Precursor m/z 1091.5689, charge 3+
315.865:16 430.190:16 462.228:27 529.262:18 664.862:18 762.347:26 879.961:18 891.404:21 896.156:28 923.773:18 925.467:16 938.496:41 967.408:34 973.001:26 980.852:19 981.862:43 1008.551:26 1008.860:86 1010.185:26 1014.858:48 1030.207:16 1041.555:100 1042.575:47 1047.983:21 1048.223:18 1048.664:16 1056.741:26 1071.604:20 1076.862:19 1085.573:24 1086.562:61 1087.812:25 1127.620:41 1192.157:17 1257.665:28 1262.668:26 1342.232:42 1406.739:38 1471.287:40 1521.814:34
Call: IRTIISSSNENLVQNLKETLQETAQETVN 0.60
Precursor neutral mass: 3271.685 Da
Fragment ions: 462.228 (y4), 664.862 (b12 2+), 891.404 (y8), 973.001 (y17 2+), 1085.573 (precursor-H2O 3+), 1086.562 (y19 2+), 1127.620 (b20 2+), 1342.232 (b24 2+)

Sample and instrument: Sample source (organism): Ovis aries. Proteomic profiling of biodegradable small-diameter tissue-engineered vascular grafts explanted from the sheep carotid artery after long-term implantation, to find molecular signatures of graft remodelling or failure. Grafts are compared with intact contralateral carotid arteries from the same animals. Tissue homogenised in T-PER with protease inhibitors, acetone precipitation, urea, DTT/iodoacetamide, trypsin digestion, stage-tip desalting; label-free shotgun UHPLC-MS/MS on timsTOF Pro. Enzymatic digestion was performed using trypsin. What were the spectra measured on? timsTOF Pro.